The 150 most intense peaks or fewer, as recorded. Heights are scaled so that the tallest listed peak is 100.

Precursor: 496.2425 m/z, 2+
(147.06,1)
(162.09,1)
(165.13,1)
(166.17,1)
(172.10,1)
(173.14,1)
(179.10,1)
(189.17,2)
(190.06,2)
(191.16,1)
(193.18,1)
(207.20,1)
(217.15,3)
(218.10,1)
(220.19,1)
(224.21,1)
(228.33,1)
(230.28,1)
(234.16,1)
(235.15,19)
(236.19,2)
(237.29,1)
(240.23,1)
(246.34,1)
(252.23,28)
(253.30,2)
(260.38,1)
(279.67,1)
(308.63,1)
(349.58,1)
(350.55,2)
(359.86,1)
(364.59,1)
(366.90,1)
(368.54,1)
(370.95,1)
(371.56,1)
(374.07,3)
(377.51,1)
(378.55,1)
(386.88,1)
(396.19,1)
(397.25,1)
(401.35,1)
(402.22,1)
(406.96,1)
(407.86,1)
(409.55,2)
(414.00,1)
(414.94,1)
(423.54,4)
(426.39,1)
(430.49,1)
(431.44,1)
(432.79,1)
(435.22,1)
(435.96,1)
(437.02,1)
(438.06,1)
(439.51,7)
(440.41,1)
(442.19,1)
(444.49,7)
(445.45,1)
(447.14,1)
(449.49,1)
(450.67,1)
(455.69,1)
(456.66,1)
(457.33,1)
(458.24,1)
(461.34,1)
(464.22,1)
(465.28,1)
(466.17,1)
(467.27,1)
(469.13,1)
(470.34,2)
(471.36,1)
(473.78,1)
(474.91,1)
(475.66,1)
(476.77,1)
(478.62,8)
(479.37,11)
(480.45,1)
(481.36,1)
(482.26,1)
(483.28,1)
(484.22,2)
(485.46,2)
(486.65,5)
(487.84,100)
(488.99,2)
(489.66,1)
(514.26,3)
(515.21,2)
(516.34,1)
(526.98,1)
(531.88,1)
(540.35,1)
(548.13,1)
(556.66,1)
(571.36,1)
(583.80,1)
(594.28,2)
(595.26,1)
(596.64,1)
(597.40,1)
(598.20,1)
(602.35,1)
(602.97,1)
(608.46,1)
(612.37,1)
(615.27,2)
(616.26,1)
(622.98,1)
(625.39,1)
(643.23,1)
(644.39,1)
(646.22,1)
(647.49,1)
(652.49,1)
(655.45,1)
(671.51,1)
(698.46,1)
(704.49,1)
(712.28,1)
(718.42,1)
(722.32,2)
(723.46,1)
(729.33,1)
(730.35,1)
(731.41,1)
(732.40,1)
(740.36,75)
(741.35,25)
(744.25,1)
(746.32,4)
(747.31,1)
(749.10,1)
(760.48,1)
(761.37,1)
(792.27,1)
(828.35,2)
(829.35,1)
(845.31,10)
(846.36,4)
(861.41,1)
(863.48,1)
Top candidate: NHPEHMVK
Estimated probability: 99%
Competing matches: none in contention
Theoretical neutral mass: 990.4705 Da; Bonds covered: 6 of 7; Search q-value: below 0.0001; Taxon: Bemisia tabaci; Stretches of unproven order: P3-E4
Peaks accounted for:
y6 740.36
b2 252.23
y6 isotope 741.35
b2-NH3 235.15
b7 845.31
y7++ 439.51
b7 isotope 846.36
b6 746.32
y4 514.26
b7-NH3 828.35
b5 615.27
b7-NH3 isotope 829.35
b6 isotope 747.31
b5 isotope 616.26

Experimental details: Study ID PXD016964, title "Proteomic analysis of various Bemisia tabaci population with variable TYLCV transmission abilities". Sampled organism(s): Bemisia tabaci. Conditions of this sample: material: whole adult insects; medium: cotton seedlings. Peptides were produced with trypsin as the protease. Measured on LTQ Orbitrap Velos. Fragment tolerance: 0.5 m/z.